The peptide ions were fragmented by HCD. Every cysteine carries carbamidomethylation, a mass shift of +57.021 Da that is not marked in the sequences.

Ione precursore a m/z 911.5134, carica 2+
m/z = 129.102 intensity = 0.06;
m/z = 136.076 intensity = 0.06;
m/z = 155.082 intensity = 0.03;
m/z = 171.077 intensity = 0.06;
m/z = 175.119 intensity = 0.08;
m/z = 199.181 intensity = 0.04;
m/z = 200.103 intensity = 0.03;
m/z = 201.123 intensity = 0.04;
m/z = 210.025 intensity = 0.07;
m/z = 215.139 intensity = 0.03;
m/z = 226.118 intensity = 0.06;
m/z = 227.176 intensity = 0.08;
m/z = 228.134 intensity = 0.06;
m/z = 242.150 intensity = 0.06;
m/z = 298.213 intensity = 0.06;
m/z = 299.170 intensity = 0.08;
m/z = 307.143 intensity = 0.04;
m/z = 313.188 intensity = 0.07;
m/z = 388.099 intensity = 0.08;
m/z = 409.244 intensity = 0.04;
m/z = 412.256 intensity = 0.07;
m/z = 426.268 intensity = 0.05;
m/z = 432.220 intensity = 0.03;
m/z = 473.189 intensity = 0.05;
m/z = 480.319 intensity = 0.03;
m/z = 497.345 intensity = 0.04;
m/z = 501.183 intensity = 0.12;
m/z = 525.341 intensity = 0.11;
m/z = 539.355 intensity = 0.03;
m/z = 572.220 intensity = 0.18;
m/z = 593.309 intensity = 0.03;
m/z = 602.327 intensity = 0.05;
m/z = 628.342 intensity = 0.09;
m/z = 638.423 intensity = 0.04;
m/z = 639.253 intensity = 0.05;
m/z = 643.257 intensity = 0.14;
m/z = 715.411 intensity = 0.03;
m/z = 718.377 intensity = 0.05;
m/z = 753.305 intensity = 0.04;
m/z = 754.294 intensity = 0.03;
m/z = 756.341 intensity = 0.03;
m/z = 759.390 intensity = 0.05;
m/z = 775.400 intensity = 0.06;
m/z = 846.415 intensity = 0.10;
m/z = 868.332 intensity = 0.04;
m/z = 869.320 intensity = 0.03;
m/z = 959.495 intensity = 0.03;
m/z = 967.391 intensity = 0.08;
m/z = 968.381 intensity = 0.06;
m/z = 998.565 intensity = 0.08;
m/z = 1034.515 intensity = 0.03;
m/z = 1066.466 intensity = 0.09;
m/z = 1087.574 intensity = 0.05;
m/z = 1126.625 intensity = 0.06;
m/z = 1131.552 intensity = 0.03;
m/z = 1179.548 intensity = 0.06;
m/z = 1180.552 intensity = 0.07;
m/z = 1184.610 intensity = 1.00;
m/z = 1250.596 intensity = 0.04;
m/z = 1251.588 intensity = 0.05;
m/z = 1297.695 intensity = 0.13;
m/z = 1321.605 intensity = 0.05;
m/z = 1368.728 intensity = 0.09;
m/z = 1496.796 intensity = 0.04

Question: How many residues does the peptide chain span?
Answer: It contains 16 residues.

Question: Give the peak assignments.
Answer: y10 at 1184.61, y11 at 1297.70, b5 at 525.34, y7 at 846.42, y12 at 1368.73, y5 at 628.34, VQA internal at 299.17, y1 at 175.12, b2 at 227.18, LVQA internal at 412.26, QAL internal at 313.19, QI internal at 242.15, VQ internal at 228.13, PQ internal at 226.12, y6 at 759.39, a5 at 497.35, a2 at 199.18, IS internal at 201.12, b6 at 638.42, y13 at 1496.80, QA internal at 200.10, y8 at 959.50

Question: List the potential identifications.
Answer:
#1 LLVQALPQISMPQEVR (99%)

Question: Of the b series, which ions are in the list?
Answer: b2, b5 and b6.

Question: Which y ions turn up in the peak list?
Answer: y1, y5, y6, y7, y8, y10, y11, y12 and y13.

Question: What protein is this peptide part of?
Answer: Basement membrane-specific heparan sulfate proteoglycan core protein (HSPG2, P98160), residues 3570 to 3585.